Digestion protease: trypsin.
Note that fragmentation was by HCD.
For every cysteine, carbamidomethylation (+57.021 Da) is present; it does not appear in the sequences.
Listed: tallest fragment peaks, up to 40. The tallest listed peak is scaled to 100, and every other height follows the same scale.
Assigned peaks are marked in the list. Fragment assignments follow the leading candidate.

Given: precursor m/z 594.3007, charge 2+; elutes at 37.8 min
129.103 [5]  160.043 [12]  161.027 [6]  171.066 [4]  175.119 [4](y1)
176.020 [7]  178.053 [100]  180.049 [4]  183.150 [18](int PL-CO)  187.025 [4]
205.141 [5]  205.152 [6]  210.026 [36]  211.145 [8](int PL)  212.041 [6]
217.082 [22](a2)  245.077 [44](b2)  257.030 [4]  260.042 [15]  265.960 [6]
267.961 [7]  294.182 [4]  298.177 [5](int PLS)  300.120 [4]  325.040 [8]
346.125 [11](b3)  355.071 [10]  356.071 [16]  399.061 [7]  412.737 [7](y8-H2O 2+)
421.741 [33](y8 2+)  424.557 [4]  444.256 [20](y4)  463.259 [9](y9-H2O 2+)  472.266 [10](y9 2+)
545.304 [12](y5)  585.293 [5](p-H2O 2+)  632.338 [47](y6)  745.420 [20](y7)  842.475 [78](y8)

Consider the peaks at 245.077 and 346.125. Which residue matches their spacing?
The peaks are 101.048 apart, matching threonine (T) with residue mass 101.048.

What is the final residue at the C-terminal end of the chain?
Arginine, i.e. R.

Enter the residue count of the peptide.
Its length is 11 residues.

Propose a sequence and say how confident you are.
* DETPLSTPTAR (99%)

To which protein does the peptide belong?
Dachshund homolog 1 (DACH1, Q9UI36), residues 576 to 586.